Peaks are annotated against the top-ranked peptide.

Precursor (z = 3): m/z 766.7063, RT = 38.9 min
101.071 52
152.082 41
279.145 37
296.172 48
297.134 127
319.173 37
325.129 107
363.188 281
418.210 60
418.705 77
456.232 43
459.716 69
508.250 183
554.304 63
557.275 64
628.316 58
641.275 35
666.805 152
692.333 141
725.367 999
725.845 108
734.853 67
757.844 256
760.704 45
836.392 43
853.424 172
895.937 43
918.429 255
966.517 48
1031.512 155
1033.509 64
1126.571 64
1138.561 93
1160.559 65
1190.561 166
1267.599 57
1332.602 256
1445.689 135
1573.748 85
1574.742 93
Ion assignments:
- y7, 725.367
- y7²⁺, 363.188
- b12, 1332.602
- b8, 918.429
- b4, 508.250
- y8, 853.424
- b9, 1031.512
- b12²⁺, 666.805
- b6, 692.333
- b13, 1445.689
- b14 iso1, 1574.742
- y11, 1138.561
- b14, 1573.748
- y8-NH3²⁺, 418.705
- b8²⁺, 459.716
- b10, 1160.559
- y5, 557.275
- y8-H2O²⁺, 418.210
- y6, 628.316
- y12, 1267.599
- imm. Q, 101.071
- b2, 296.172
- y9, 966.517
- precursor-H2O³⁺, 760.704
- y8-NH3, 836.392
- y17²⁺, 895.937
- y4, 456.232
- y5²⁺, 279.145
- y3, 319.173
- int PEIEGD, 641.275
Ranked matches:
1) [Acetyl]-PRPDPSPEIEGDLQPATHGSR [99%]
Formula: C97H152N30O35
Calculated monoisotopic mass: 2297.1036 Da
Error: -2.9 ppm
Share of listed intensity explained: 79%
Cleavages seen: 13 of 20
Protein match: NADH dehydrogenase [ubiquinone] 1 alpha subcomplex subunit 8 (NDUFA8, P51970)
Position in protein: 146-166

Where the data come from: Sample from Homo sapiens. Digestion was done with trypsin. Fragmentation used: HCD.